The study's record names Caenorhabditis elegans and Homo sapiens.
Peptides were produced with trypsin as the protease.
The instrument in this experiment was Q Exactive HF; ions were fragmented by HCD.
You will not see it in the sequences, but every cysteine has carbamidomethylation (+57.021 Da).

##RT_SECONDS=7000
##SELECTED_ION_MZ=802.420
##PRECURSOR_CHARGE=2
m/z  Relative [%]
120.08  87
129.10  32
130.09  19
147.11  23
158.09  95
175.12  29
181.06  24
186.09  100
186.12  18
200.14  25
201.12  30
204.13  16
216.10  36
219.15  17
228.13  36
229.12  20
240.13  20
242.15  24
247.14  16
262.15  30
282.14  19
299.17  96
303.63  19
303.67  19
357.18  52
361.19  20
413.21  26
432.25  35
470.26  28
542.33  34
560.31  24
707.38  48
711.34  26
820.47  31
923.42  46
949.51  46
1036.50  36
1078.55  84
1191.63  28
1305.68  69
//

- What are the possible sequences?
  NAINIEELFQGISR
Match confidence: 0.99

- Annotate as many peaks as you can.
  175.12 = y1; 262.15 = y2; 432.25 = y4; 560.31 = y5; 707.38 = y6; 820.47 = y7; 949.51 = y8; 1078.55 = y9; 1191.63 = y10; 1305.68 = y11; 186.09 = b2; 299.17 = b3; 413.21 = b4; 282.14 = b3-NH3; 158.09 = a2; 200.14 = int(IN-CO); 201.12 = int(IS); 228.13 = int(IN); 357.18 = int(NIE); 470.26 = int(INIE); 120.08 = immonium F

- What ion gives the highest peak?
  You are looking at b2 at m/z 186.09, which corresponds to the first 2 residues (NA), charge 1+.